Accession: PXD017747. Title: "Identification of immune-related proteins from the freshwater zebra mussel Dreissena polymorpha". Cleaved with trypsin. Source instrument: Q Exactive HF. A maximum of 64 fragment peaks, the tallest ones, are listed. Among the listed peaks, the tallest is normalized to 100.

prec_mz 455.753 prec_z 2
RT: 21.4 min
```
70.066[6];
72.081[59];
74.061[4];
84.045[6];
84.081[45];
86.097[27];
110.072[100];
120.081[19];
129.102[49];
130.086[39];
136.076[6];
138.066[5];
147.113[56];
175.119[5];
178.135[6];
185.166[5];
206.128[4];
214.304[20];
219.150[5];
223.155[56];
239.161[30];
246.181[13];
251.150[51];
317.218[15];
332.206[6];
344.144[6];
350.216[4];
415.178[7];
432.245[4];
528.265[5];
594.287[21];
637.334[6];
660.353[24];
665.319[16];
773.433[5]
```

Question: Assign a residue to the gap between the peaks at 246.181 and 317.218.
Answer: Taking the difference yields 71.037, in agreement with alanine (A), residue mass 71.037.

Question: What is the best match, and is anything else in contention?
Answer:
  HLVEDAVK	99%

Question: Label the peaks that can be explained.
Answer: {"V immonium": 72.081, "E-18 immonium": 84.045, "K-17 immonium": 84.081, "L/I immonium": 86.097, "H immonium": 110.072, "y1-18": 129.102, "y1-17": 130.086, "y1": 147.113, "a2": 223.155, "y2": 246.181, "b2": 251.150, "y3": 317.218, "b3-18": 332.206, "internal VED": 344.144, "b3": 350.216, "internal VEDA": 415.178, "y4": 432.245, "b5": 594.287, "a6": 637.334, "y6": 660.353, "b6": 665.319, "y7": 773.433}

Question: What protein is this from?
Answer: Transaldolase (DPMN_053772, A0A9D4HP54), residues 59 to 66.

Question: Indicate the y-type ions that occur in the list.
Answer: y1, y2, y3, y4, y6 and y7.